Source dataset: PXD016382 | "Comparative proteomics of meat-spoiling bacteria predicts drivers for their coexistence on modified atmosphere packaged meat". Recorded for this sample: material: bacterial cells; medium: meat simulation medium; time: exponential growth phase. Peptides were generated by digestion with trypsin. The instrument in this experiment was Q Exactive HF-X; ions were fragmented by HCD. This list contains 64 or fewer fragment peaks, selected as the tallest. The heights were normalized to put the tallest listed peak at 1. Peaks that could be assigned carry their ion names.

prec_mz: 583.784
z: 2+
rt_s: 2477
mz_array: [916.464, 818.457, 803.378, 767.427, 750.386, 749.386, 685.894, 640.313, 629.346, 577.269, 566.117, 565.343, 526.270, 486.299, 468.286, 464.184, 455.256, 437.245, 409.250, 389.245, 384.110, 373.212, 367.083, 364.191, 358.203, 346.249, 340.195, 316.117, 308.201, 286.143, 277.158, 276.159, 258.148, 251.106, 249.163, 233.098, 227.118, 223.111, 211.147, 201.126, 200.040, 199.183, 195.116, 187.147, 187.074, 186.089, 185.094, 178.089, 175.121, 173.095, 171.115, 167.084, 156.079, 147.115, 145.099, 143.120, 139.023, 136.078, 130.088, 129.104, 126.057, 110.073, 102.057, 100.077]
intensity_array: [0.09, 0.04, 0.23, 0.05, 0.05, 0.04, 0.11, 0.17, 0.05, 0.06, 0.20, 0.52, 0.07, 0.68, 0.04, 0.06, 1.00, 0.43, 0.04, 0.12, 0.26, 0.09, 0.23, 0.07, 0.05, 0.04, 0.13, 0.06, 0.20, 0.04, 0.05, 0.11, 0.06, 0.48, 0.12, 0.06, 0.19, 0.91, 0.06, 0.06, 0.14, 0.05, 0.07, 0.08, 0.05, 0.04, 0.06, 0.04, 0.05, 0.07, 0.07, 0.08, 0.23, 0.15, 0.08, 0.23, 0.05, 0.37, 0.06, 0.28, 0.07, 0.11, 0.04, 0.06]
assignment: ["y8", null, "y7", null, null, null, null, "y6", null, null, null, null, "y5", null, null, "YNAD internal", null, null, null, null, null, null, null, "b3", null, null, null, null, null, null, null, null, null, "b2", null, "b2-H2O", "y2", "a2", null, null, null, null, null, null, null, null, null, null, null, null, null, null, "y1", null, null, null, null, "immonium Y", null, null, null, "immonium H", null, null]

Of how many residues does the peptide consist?
A total of 10 residues.

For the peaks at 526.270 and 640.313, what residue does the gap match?
Observed 114.043, residue mass 114.043, matched to asparagine (N).

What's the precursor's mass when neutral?
That works out to 1165.553 Da: (m/z − 1.00728) × 2.

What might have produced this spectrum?
* SYIYNADIAH, high

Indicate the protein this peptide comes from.
Class I SAM-dependent methyltransferase (KII88_06175, A0AB35G0I6, Leuconostoc gelidum), residues 386 to 395; it is shared, with other genes numbering 1.